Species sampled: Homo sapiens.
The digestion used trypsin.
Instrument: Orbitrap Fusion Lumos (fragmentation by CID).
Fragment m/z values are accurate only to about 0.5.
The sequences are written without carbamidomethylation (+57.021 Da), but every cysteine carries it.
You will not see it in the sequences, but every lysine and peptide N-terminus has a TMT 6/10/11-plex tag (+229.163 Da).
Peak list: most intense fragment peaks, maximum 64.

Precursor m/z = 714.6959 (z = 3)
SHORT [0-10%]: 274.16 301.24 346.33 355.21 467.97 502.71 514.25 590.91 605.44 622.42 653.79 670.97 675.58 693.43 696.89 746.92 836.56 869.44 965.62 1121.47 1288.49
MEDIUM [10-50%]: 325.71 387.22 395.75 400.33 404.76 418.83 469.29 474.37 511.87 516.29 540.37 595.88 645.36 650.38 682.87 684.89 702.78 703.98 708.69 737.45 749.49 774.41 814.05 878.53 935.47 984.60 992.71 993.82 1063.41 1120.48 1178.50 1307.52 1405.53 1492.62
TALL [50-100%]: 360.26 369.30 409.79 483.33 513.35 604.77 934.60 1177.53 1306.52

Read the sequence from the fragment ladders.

A precursor at m/z 714.6959 with charge 3+ means a neutral mass of 2141.066 Da.

Starting from water plus a proton (19.018), the y series reads from the C-terminus:
y2 274.16: +255.14 = a mass that would fit R + V
y3 387.22: +113.06 = L/I
y4 516.29: +129.07 = E
y5 645.36: +129.07 = E
y6 774.41: +129.05 = E
y7 934.60: +160.19 = C(+57.02)
y8 1063.41: +128.81 = E
y9 1120.48: +57.07 = G
y10 1177.53: +57.05 = G
y11 1306.52: +128.99 = E
y12 1405.53: +99.01 = V
y13 1492.62: +87.09 = S
Whole peptide (MH+) minus the last y ion: 649.45 = a gap, left open

b ladder (N-terminus first), start = proton (1.007):
b1 301.24: +300.23 = A with the terminal +229.16
b2 400.33: +99.09 = V
b3 513.35: +113.02 = L/I
b4 650.38: +137.03 = H
b5 737.45: +87.07 = S
b6 836.56: +99.11 = V
b7 965.62: +129.06 = E

Putting the steps together: AVLHSVEGGECEEEL{255.14}. This is not a full sequence. Each L may be isoleucine.

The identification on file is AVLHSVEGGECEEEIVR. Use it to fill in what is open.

- VR: calculated 255.170, observed 255.14
The peptide's calculated mass is 2141.063 Da.

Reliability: 0.99
Peak annotations: 274.16 is y2 +VR, 387.22 is y3 +I, 516.29 is y4 +E, 645.36 is y5 +E, 774.41 is y6 +E, 934.60 is y7 +C, 467.97 is y7^2, 1063.41 is y8 +E, 1120.48 is y9 +G, 1177.53 is y10 +G, 1306.52 is y11 +E, 653.79 is y11^2, 1405.53 is y12 +V, 1492.62 is y13 +S, 746.92 is y13^2, 301.24 is b1 +A, 400.33 is b2 +V, 513.35 is b3 +L, 650.38 is b4 +H, 325.71 is b4^2, 737.45 is b5 +S, 836.56 is b6 +V, 418.83 is b6^2, 965.62 is b7 +E, 483.33 is b7^2, 511.87 is b8^2 +G, 540.37 is b9^2 +G, 604.77 is b10^2 +E, 684.89 is b11^2 +C, 749.49 is b12^2 +E, 814.05 is b13^2 +E, 878.53 is b14^2 +E, 984.60 is b16^2 +IV, 502.71 is b8-H2O^2, 595.88 is b10-H2O^2, 869.44 is b14-H2O^2, 622.42 is a4, 369.30 is y3-H2O or b5^2, 708.69 is precursor-H2O^3, 514.25 is b3 isotope, 935.47 is y7 isotope, 1121.47 is y9 isotope, 1178.50 is y10 isotope, 1307.52 is y11 isotope